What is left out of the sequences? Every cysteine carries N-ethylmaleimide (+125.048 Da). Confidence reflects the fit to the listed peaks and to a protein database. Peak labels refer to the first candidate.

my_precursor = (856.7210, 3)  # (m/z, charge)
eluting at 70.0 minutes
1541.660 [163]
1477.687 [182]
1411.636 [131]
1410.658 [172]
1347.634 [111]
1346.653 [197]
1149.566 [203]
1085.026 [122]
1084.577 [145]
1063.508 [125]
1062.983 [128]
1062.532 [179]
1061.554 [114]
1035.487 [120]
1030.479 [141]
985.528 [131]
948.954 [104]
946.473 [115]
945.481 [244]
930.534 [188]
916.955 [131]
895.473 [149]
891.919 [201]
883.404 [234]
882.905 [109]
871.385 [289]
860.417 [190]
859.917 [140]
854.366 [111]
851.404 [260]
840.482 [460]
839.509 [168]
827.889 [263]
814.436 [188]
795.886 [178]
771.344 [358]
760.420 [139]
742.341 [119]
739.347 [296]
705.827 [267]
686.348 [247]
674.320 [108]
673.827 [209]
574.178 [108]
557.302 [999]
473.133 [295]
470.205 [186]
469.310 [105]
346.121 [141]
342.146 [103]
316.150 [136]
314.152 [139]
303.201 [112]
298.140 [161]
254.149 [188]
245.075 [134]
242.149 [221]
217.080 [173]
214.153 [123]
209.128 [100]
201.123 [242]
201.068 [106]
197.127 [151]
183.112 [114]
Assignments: {"y5+": 557.302, "y6+": 686.348, "y7+": 814.436, "y8+": 945.481, "y10+": 1149.566, "y13+": 1410.658, "y13++": 705.827, "y14++": 771.344, "y15++": 827.889, "y16++": 891.919, "b2+": 201.123, "b3+": 316.150, "y13-CH4SO+": 1346.653, "y13-CH4SO++": 673.827, "y14-CH4SO+": 1477.687, "y14-CH4SO++": 739.347, "y15-CH4SO++": 795.886, "y16-CH4SO++": 859.917, "y16-H2O++": 882.905, "y16-NH3++": 883.404, "b2-H2O+": 183.112, "b3-H2O+": 298.140, "PGV internal": 254.149, "TDE internal": 346.121, "CIQ internal": 470.205, "DEC internal": 473.133, "TDEC internal": 574.178, "y16-CH4SO++ isotope": 860.417}
Potential peptides:
#1 VTDECIQIMGGM(+15.99)GFMKEPGVER | confident, 98%
Elemental formula: C108H174N28O36S4; Monoisotopic mass: 2567.1528 Da; Precursor error: -4.5 ppm; Explained intensity: 54%; Cleavages seen: 11 of 21; Organism: Rattus norvegicus; Neutral mass: 2567.141 Da; Order taken from the database: V1-T2, E4-I6, G10-M12, G13-F14, P18-R22

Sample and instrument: The material is from Rattus norvegicus. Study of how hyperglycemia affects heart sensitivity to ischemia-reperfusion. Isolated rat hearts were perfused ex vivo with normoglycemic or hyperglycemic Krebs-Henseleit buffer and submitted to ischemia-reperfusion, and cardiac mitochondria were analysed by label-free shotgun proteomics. Conditions of this sample: material: cardiac mitochondria; treatment: ex vivo ischemia-reperfusion; medium: hyperglycemic Krebs-Henseleit buffer. Proteolytic enzyme: trypsin. Source instrument: Q Exactive HF.